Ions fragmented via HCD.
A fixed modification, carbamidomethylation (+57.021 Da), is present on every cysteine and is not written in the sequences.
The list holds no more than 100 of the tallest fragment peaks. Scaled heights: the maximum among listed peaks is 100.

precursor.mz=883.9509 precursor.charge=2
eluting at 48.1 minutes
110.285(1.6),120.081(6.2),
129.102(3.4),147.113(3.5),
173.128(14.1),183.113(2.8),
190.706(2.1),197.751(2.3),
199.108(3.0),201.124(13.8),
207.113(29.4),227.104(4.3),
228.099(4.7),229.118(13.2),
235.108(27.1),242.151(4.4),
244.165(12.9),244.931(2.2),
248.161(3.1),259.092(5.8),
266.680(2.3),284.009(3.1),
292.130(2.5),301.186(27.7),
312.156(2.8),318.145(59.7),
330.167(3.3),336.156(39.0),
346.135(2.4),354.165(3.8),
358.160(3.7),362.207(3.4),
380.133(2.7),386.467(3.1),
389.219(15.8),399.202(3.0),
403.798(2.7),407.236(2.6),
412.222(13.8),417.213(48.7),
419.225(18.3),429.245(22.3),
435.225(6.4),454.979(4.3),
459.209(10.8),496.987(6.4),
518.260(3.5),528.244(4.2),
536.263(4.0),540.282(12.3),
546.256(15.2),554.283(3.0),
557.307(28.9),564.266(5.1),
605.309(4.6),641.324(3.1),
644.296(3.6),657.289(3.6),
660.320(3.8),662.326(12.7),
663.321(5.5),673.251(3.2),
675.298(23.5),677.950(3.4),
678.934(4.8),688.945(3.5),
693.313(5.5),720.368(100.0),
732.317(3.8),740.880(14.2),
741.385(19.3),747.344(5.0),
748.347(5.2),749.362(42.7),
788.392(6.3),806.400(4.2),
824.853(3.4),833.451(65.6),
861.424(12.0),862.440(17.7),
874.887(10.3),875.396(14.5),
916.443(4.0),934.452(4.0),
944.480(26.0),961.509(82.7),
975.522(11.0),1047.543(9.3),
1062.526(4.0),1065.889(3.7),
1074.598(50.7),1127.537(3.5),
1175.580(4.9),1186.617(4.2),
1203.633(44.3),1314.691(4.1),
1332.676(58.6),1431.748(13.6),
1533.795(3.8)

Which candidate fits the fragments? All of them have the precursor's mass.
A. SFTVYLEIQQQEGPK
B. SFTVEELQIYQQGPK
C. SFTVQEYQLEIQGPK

B
The b and y ion matches total 8 for A, 20 for B and 9 for C.

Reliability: high
Peak annotations: 147.113 y1, 244.165 y2, 301.186 y3, 429.245 y4, 557.307 y5, 720.368 y6, 833.451 y7, 961.509 y8, 1074.598 y9, 1203.633 y10, 1332.676 y11, 1431.748 y12, 235.108 b2, 336.156 b3, 435.225 b4, 564.266 b5, 693.313 b6, 806.400 b7, 934.452 b8, 1047.543 b9, 129.102 y1-H2O, 412.222 y4-NH3, 540.282 y5-NH3, 944.480 y8-NH3, 1186.617 y10-NH3, 318.145 b3-H2O, 417.213 b4-H2O, 546.256 b5-H2O, 675.298 b6-H2O, 788.392 b7-H2O, 916.443 b8-H2O, 207.113 a2, 173.128 internal TV-CO, 183.113 internal TV-H2O, 201.124 internal TV, 229.118 internal VE, 242.151 internal LQ, 259.092 internal EE, 292.130 internal YQ, 312.156 internal TVE-H2O, 330.167 internal TVE, 358.160 internal VEE, 459.209 internal TVEE, 120.081 F immonium